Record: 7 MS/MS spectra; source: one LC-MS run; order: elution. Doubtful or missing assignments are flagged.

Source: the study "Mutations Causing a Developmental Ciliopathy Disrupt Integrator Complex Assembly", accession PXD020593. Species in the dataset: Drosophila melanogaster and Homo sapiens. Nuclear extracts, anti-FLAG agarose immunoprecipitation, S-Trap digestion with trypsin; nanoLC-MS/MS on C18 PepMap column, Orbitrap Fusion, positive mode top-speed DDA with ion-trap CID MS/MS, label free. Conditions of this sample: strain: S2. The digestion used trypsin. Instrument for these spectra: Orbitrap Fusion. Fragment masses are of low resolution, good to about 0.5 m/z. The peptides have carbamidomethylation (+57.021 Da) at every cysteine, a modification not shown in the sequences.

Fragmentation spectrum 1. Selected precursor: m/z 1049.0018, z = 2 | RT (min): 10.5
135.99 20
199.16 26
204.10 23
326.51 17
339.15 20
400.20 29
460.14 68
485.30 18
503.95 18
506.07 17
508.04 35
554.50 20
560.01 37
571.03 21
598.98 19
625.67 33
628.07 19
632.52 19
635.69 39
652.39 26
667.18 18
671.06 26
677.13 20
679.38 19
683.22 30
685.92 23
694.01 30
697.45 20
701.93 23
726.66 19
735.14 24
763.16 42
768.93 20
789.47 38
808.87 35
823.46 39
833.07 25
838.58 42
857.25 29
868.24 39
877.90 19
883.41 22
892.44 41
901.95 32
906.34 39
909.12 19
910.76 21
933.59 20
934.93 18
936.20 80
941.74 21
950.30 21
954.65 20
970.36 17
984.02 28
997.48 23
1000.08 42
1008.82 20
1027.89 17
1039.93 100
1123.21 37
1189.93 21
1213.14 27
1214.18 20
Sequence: LISQADQQNEHASNTPSTR
P(correct): 0.98
Other contenders: none
Peak identities:
135.99 20 unassigned
199.16 26 a2
204.10 23 unassigned
326.51 17 unassigned
339.15 20 unassigned
400.20 29 unassigned
460.14 68 y4
485.30 18 a5
503.95 18 unassigned
506.07 17 unassigned
508.04 35 unassigned
554.50 20 unassigned
560.01 37 unassigned
571.03 21 unassigned
598.98 19 unassigned
625.67 33 unassigned
628.07 19 unassigned
632.52 19 unassigned
635.69 39 unassigned
652.39 26 unassigned
667.18 18 unassigned
671.06 26 unassigned
677.13 20 unassigned
679.38 19 unassigned
683.22 30 unassigned
685.92 23 unassigned
694.01 30 unassigned
697.45 20 unassigned
701.93 23 unassigned
726.66 19 unassigned
735.14 24 unassigned
763.16 42 unassigned
768.93 20 unassigned
789.47 38 unassigned
808.87 35 unassigned
823.46 39 unassigned
833.07 25 unassigned
838.58 42 unassigned
857.25 29 unassigned
868.24 39 b16 2+
877.90 19 unassigned
883.41 22 unassigned
892.44 41 y16 2+
901.95 32 unassigned
906.34 39 unassigned
909.12 19 unassigned
910.76 21 unassigned
933.59 20 unassigned
934.93 18 unassigned
936.20 80 y17 2+
941.74 21 unassigned
950.30 21 unassigned
954.65 20 unassigned
970.36 17 y9
984.02 28 unassigned
997.48 23 unassigned
1000.08 42 unassigned
1008.82 20 unassigned
1027.89 17 unassigned
1039.93 100 parent-H2O 2+
1123.21 37 unassigned
1189.93 21 unassigned
1213.14 27 unassigned
1214.18 20 unassigned

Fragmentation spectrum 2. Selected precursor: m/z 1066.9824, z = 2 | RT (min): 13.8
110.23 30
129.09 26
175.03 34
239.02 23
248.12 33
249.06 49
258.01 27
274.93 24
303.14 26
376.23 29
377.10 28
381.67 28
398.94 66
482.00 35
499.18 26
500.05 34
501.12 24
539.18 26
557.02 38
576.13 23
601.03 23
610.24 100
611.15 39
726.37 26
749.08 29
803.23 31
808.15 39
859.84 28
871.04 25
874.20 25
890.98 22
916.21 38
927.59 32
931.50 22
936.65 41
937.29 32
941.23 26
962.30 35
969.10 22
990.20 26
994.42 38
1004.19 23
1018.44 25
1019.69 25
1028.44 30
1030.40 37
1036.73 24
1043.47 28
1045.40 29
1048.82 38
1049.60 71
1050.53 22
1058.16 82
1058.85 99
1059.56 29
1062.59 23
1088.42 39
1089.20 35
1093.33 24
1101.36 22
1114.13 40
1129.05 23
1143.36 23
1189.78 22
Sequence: CTHTFINEQNYDAHVQR
P(correct): 0.99
Other contenders: none
Peak identities:
110.23 30 unassigned
129.09 26 unassigned
175.03 34 y1
239.02 23 unassigned
248.12 33 unassigned
249.06 49 unassigned
258.01 27 unassigned
274.93 24 unassigned
303.14 26 y2
376.23 29 unassigned
377.10 28 unassigned
381.67 28 unassigned
398.94 66 b3
482.00 35 b4-H2O
499.18 26 unassigned
500.05 34 b4
501.12 24 unassigned
539.18 26 y4
557.02 38 unassigned
576.13 23 unassigned
601.03 23 unassigned
610.24 100 y5
611.15 39 y5 13C
726.37 26 unassigned
749.08 29 unassigned
803.23 31 unassigned
808.15 39 unassigned
859.84 28 unassigned
871.04 25 unassigned
874.20 25 b7
890.98 22 unassigned
916.21 38 unassigned
927.59 32 unassigned
931.50 22 unassigned
936.65 41 y15 2+
937.29 32 unassigned
941.23 26 unassigned
962.30 35 unassigned
969.10 22 unassigned
990.20 26 unassigned
994.42 38 unassigned
1004.19 23 unassigned
1018.44 25 unassigned
1019.69 25 unassigned
1028.44 30 unassigned
1030.40 37 unassigned
1036.73 24 unassigned
1043.47 28 unassigned
1045.40 29 unassigned
1048.82 38 unassigned
1049.60 71 unassigned
1050.53 22 unassigned
1058.16 82 parent-H2O 2+
1058.85 99 unassigned
1059.56 29 unassigned
1062.59 23 unassigned
1088.42 39 unassigned
1089.20 35 unassigned
1093.33 24 unassigned
1101.36 22 unassigned
1114.13 40 unassigned
1129.05 23 unassigned
1143.36 23 unassigned
1189.78 22 unassigned

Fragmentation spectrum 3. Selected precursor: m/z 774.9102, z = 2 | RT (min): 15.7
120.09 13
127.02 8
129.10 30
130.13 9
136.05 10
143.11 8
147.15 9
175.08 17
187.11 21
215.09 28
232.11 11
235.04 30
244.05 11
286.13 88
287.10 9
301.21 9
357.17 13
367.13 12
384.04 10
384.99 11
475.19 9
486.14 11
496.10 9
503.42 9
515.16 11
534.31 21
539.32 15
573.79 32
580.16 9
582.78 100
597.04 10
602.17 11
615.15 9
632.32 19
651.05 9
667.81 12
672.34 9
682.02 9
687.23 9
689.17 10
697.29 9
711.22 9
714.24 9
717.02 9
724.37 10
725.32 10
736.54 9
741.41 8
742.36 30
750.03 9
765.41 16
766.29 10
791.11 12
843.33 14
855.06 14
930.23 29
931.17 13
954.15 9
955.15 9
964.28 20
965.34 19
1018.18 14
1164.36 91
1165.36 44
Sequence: TIAVPHSLQSPQDR
P(correct): 0.99
Other contenders: none
Peak identities:
120.09 13 unassigned
127.02 8 unassigned
129.10 30 unassigned
130.13 9 unassigned
136.05 10 unassigned
143.11 8 unassigned
147.15 9 unassigned
175.08 17 y1
187.11 21 a2
215.09 28 b2
232.11 11 unassigned
235.04 30 unassigned
244.05 11 unassigned
286.13 88 b3
287.10 9 unassigned
301.21 9 unassigned
357.17 13 a4
367.13 12 b4-H2O
384.04 10 unassigned
384.99 11 unassigned
475.19 9 unassigned
486.14 11 unassigned
496.10 9 unassigned
503.42 9 unassigned
515.16 11 y4
534.31 21 y9 2+
539.32 15 unassigned
573.79 32 y10-H2O 2+
580.16 9 unassigned
582.78 100 y10 2+
597.04 10 unassigned
602.17 11 y5
615.15 9 unassigned
632.32 19 y11 2+
651.05 9 unassigned
667.81 12 y12 2+
672.34 9 unassigned
682.02 9 unassigned
687.23 9 unassigned
689.17 10 unassigned
697.29 9 unassigned
711.22 9 unassigned
714.24 9 unassigned
717.02 9 unassigned
724.37 10 y13 2+
725.32 10 unassigned
736.54 9 unassigned
741.41 8 unassigned
742.36 30 unassigned
750.03 9 unassigned
765.41 16 unassigned
766.29 10 unassigned
791.11 12 unassigned
843.33 14 y7
855.06 14 unassigned
930.23 29 unassigned
931.17 13 unassigned
954.15 9 unassigned
955.15 9 unassigned
964.28 20 unassigned
965.34 19 unassigned
1018.18 14 unassigned
1164.36 91 y10
1165.36 44 y10 13C

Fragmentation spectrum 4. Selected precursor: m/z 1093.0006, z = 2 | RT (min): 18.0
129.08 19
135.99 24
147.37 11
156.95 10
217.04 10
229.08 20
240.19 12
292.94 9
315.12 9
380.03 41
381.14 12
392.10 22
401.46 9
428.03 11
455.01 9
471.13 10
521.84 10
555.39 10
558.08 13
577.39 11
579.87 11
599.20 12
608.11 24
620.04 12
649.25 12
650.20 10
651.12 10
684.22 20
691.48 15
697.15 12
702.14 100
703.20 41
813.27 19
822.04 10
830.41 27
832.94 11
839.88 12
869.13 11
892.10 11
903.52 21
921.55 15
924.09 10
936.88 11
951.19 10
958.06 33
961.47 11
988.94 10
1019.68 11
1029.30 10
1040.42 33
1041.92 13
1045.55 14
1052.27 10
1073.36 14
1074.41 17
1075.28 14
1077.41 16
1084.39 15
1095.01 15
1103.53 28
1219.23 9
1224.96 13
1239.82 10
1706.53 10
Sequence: SEYVEVDEFEKQPNSEQK
P(correct): 0.99
Other contenders: none
Peak identities:
129.08 19 y1-H2O
135.99 24 Imm-Y
147.37 11 unassigned
156.95 10 unassigned
217.04 10 b2
229.08 20 unassigned
240.19 12 unassigned
292.94 9 unassigned
315.12 9 unassigned
380.03 41 b3
381.14 12 b3 13C
392.10 22 unassigned
401.46 9 unassigned
428.03 11 unassigned
455.01 9 unassigned
471.13 10 unassigned
521.84 10 unassigned
555.39 10 unassigned
558.08 13 unassigned
577.39 11 unassigned
579.87 11 unassigned
599.20 12 unassigned
608.11 24 b5
620.04 12 unassigned
649.25 12 unassigned
650.20 10 unassigned
651.12 10 unassigned
684.22 20 y6-H2O
691.48 15 unassigned
697.15 12 unassigned
702.14 100 y6
703.20 41 y6 13C
813.27 19 y7-NH3
822.04 10 b7
830.41 27 y7
832.94 11 unassigned
839.88 12 unassigned
869.13 11 unassigned
892.10 11 unassigned
903.52 21 y15 2+
921.55 15 unassigned
924.09 10 unassigned
936.88 11 unassigned
951.19 10 b8
958.06 33 y8
961.47 11 unassigned
988.94 10 unassigned
1019.68 11 unassigned
1029.30 10 unassigned
1040.42 33 y17-H2O 2+
1041.92 13 unassigned
1045.55 14 unassigned
1052.27 10 unassigned
1073.36 14 unassigned
1074.41 17 unassigned
1075.28 14 unassigned
1077.41 16 unassigned
1084.39 15 unassigned
1095.01 15 unassigned
1103.53 28 unassigned
1219.23 9 unassigned
1224.96 13 unassigned
1239.82 10 unassigned
1706.53 10 y14

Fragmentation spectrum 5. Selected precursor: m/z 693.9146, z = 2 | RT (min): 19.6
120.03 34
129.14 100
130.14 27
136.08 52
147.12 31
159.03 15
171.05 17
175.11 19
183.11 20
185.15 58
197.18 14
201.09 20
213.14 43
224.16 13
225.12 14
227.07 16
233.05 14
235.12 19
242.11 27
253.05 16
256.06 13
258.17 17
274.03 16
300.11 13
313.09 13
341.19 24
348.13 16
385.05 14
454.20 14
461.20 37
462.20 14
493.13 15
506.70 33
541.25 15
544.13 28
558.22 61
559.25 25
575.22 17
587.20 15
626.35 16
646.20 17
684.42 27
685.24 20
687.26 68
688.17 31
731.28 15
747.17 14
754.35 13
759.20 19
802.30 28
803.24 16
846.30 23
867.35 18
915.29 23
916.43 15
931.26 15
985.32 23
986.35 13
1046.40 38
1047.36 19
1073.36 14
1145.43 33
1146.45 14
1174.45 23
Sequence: KLVSIVTEQLEK
P(correct): 0.99
Other contenders: none
Peak identities:
120.03 34 unassigned
129.14 100 y1-H2O
130.14 27 unassigned
136.08 52 unassigned
147.12 31 y1
159.03 15 unassigned
171.05 17 unassigned
175.11 19 unassigned
183.11 20 unassigned
185.15 58 unassigned
197.18 14 unassigned
201.09 20 unassigned
213.14 43 unassigned
224.16 13 b2-H2O
225.12 14 b2-NH3
227.07 16 unassigned
233.05 14 unassigned
235.12 19 unassigned
242.11 27 b2
253.05 16 unassigned
256.06 13 unassigned
258.17 17 unassigned
274.03 16 unassigned
300.11 13 unassigned
313.09 13 a3
341.19 24 b3
348.13 16 unassigned
385.05 14 unassigned
454.20 14 unassigned
461.20 37 unassigned
462.20 14 unassigned
493.13 15 unassigned
506.70 33 unassigned
541.25 15 b5
544.13 28 unassigned
558.22 61 unassigned
559.25 25 unassigned
575.22 17 unassigned
587.20 15 unassigned
626.35 16 unassigned
646.20 17 y5
684.42 27 unassigned
685.24 20 unassigned
687.26 68 unassigned
688.17 31 unassigned
731.28 15 unassigned
747.17 14 y6
754.35 13 unassigned
759.20 19 unassigned
802.30 28 unassigned
803.24 16 unassigned
846.30 23 y7
867.35 18 unassigned
915.29 23 unassigned
916.43 15 unassigned
931.26 15 unassigned
985.32 23 unassigned
986.35 13 unassigned
1046.40 38 y9
1047.36 19 y9 13C
1073.36 14 unassigned
1145.43 33 y10
1146.45 14 y10 13C
1174.45 23 unassigned

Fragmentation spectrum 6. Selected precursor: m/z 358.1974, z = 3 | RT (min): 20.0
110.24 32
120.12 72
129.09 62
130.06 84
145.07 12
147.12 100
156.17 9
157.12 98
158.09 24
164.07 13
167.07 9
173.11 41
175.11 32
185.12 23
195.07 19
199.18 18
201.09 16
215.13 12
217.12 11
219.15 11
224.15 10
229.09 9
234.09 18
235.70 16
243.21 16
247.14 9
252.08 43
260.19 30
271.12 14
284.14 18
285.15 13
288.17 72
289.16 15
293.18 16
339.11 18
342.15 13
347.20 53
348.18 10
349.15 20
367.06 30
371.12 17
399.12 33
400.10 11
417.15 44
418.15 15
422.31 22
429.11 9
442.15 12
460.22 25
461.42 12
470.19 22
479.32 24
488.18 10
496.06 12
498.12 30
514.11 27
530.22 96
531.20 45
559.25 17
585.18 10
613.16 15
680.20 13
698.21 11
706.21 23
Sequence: none found

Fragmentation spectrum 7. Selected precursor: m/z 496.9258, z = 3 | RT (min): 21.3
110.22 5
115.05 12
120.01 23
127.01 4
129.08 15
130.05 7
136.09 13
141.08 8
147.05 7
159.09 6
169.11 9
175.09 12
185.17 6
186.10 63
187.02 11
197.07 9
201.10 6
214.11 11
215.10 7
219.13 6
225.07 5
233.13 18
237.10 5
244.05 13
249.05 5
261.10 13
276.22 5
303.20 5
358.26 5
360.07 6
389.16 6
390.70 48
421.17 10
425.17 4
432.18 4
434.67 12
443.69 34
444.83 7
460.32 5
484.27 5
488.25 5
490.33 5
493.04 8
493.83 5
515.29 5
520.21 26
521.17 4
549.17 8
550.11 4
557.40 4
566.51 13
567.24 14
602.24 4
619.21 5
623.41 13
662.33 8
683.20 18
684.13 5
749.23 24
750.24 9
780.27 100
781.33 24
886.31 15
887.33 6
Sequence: GGEIFVHSLCITR
P(correct): 0.99
Other contenders: none
Peak identities:
110.22 5 unassigned
115.05 12 b2
120.01 23 Imm-F
127.01 4 unassigned
129.08 15 unassigned
130.05 7 unassigned
136.09 13 unassigned
141.08 8 unassigned
147.05 7 unassigned
159.09 6 unassigned
169.11 9 unassigned
175.09 12 y1
185.17 6 unassigned
186.10 63 unassigned
187.02 11 unassigned
197.07 9 unassigned
201.10 6 unassigned
214.11 11 unassigned
215.10 7 unassigned
219.13 6 unassigned
225.07 5 unassigned
233.13 18 unassigned
237.10 5 unassigned
244.05 13 b3
249.05 5 unassigned
261.10 13 unassigned
276.22 5 y2
303.20 5 unassigned
358.26 5 unassigned
360.07 6 unassigned
389.16 6 y3
390.70 48 unassigned
421.17 10 unassigned
425.17 4 unassigned
432.18 4 unassigned
434.67 12 y7-H2O 2+
443.69 34 y7 2+
444.83 7 unassigned
460.32 5 unassigned
484.27 5 unassigned
488.25 5 unassigned
490.33 5 unassigned
493.04 8 unassigned
493.83 5 unassigned
515.29 5 unassigned
520.21 26 unassigned
521.17 4 unassigned
549.17 8 y4
550.11 4 unassigned
557.40 4 unassigned
566.51 13 unassigned
567.24 14 y9 2+
602.24 4 unassigned
619.21 5 unassigned
623.41 13 y10 2+
662.33 8 y5
683.20 18 unassigned
684.13 5 unassigned
749.23 24 y6
750.24 9 y6 13C
780.27 100 unassigned
781.33 24 unassigned
886.31 15 y7
887.33 6 y7 13C